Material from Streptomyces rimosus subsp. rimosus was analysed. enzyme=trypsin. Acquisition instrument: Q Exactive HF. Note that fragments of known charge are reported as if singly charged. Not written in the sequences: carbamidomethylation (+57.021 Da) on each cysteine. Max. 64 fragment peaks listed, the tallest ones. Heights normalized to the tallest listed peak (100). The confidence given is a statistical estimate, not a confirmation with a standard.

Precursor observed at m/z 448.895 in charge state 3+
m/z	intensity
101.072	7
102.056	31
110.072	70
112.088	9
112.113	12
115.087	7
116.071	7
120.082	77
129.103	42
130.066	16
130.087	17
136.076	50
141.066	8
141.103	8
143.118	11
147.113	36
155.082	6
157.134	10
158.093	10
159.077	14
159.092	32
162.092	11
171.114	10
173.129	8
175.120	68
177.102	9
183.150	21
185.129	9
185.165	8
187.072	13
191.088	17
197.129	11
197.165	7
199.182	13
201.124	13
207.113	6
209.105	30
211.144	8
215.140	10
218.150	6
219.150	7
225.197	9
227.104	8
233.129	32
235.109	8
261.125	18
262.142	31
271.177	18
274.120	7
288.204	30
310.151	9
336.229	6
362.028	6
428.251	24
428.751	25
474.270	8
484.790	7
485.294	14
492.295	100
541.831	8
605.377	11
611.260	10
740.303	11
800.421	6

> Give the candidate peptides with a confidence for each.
{"AHTWDELGFLR": "99%"}

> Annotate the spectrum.
102.056 [immonium E]; 110.072 [immonium H]; 112.088 [immonium R-NH3]; 120.082 [immonium F]; 143.118 [int LG-CO]; 158.093 [y1-NH3]; 159.092 [immonium W]; 171.114 [int LG]; 175.120 [y1]; 209.105 [b2]; 271.177 [y2-NH3]; 288.204 [y2]; 310.151 [b3]; 492.295 [y4]; 605.377 [y5]; 611.260 [b5]; 740.303 [b6]

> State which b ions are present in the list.
b2, b3, b5 and b6.

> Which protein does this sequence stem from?
Lactate 2-monooxygenase (SRIMR7_36960, A0ABY3ZBR5), residues 243 to 253.

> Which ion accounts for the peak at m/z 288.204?
m/z 288.204 is y2: the last 2 residues (LR), charge 1+.

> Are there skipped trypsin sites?
It has none.